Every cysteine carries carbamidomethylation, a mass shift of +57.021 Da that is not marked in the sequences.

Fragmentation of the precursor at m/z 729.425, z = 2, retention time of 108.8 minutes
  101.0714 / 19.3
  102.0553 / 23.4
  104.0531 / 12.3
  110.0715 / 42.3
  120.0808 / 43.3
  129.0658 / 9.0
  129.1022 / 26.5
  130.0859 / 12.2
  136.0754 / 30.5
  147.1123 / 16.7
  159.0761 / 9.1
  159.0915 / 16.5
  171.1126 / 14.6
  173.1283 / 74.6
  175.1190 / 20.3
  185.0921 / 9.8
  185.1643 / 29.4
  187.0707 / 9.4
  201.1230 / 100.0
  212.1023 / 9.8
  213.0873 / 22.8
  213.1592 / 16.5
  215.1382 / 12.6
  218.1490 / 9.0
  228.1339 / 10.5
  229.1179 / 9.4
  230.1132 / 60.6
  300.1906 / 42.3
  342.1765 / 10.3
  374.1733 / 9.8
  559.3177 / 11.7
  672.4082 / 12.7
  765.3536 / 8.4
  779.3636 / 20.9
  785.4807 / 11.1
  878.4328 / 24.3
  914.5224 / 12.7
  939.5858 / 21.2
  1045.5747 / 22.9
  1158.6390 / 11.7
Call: TVVIMELINNIAK
ID confidence: firm, 99%
Close rivals: none
Mods: none; Elemental formula: C65H116N16O19S; Calculated mass: 1456.8323 Da; Intensity explained: 47%; Source protein: ATP synthase subunit beta (PANT1444_LOCUS20575, A0A7S0I4T9); Location: 181-193; Taxon: Phaeocystis antarctica; Precursor neutral mass: 1456.835 Da
Ion assignments:
  101.0714 / 19.3 "?"
  102.0553 / 23.4 "imm(E)"
  104.0531 / 12.3 "imm(M)"
  110.0715 / 42.3 "?"
  120.0808 / 43.3 "?"
  129.0658 / 9.0 "?"
  129.1022 / 26.5 "y1-H2O"
  130.0859 / 12.2 "y1-NH3"
  136.0754 / 30.5 "?"
  147.1123 / 16.7 "y1"
  159.0761 / 9.1 "?"
  159.0915 / 16.5 "?"
  171.1126 / 14.6 "?"
  173.1283 / 74.6 "a2"
  175.1190 / 20.3 "?"
  185.0921 / 9.8 "?"
  185.1643 / 29.4 "?"
  187.0707 / 9.4 "?"
  201.1230 / 100.0 "b2"
  212.1023 / 9.8 "?"
  213.0873 / 22.8 "?"
  213.1592 / 16.5 "?"
  215.1382 / 12.6 "?"
  218.1490 / 9.0 "y2"
  228.1339 / 10.5 "?"
  229.1179 / 9.4 "?"
  230.1132 / 60.6 "?"
  300.1906 / 42.3 "b3"
  342.1765 / 10.3 "int. INN"
  374.1733 / 9.8 "int. IME"
  559.3177 / 11.7 "y5"
  672.4082 / 12.7 "y6"
  765.3536 / 8.4 "?"
  779.3636 / 20.9 "?"
  785.4807 / 11.1 "y7"
  878.4328 / 24.3 "?"
  914.5224 / 12.7 "y8"
  939.5858 / 21.2 "?"
  1045.5747 / 22.9 "y9"
  1158.6390 / 11.7 "y10"

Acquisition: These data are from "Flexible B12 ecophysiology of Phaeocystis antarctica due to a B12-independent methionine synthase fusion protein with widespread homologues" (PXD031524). Sample from Phaeocystis antarctica. Proteins were subjected to digestion with trypsin. The spectra were recorded on Q Exactive.